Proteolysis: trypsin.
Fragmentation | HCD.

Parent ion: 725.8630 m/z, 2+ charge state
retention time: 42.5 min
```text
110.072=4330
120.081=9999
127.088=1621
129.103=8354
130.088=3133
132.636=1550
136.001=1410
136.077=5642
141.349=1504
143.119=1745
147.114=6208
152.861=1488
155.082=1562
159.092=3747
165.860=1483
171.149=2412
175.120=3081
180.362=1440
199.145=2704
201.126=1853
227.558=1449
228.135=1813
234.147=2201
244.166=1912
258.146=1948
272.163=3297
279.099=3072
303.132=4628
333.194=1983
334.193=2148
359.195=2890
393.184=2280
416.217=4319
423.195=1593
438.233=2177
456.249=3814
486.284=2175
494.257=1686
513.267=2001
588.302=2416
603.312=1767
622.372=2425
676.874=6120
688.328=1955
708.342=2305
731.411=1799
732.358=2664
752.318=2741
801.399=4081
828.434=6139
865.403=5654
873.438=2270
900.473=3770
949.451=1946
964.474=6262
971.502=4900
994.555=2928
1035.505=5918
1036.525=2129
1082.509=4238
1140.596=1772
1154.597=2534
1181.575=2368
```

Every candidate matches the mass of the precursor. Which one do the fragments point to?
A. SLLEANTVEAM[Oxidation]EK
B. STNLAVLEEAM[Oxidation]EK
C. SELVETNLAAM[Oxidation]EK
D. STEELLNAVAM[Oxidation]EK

The peptide is STNLAVLEEAM[Oxidation]EK (B). The b and y ions that match come to 4 for A, 8 for B, 2 for C and 2 for D.

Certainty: very strong
Fragment assignments:
y1-H2O: 129.103
y8: 964.474
y1: 147.114
y9: 1035.505
y7: 865.403
b3: 303.132
b4: 416.217
y7-CH4SO: 801.399
y8-CH4SO: 900.473
y1-NH3: 130.088
y3-CH4SO: 359.195
y6: 752.318
y2-H2O: 258.146
y3: 423.195